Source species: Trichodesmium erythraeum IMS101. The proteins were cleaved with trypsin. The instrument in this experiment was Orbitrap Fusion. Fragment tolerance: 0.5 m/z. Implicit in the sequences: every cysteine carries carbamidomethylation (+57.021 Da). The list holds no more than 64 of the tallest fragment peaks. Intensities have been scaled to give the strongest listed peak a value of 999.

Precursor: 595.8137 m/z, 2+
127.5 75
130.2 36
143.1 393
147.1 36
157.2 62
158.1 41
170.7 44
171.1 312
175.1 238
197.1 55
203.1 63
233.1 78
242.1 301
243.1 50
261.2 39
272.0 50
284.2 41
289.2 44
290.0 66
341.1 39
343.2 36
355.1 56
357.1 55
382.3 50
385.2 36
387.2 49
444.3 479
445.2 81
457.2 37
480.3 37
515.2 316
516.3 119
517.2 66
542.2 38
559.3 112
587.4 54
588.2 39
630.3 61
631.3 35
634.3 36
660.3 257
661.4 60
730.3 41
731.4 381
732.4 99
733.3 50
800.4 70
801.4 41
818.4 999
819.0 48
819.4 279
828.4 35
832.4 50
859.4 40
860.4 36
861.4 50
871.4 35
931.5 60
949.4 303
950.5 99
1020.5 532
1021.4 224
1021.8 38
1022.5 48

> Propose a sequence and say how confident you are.
AVAMSATDGLVR, probability 99%

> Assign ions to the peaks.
[(175.1, "y1 +R"), (387.2, "y3 +LV"), (444.3, "y4 +G"), (559.3, "y5 +D"), (660.3, "y6 +T"), (731.4, "y7 +A"), (818.4, "y8 +S"), (949.4, "y9 +M"), (1020.5, "y10 +A"), (171.1, "b2 +AV"), (242.1, "b3 +A"), (157.2, "y1-H2O"), (542.2, "y5-NH3"), (800.4, "y8-H2O"), (931.5, "y9-H2O"), (355.1, "b4-H2O"), (143.1, "a2"), (445.2, "y4 13C"), (661.4, "y6 13C"), (732.4, "y7 13C"), (950.5, "y9 13C"), (1021.4, "y10 13C")]

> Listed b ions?
b2 and b3.

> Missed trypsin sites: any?
Zero.

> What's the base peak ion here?
Ion y8 is the peak at m/z 818.4: the last 8 residues (SATDGLVR), charge 1+.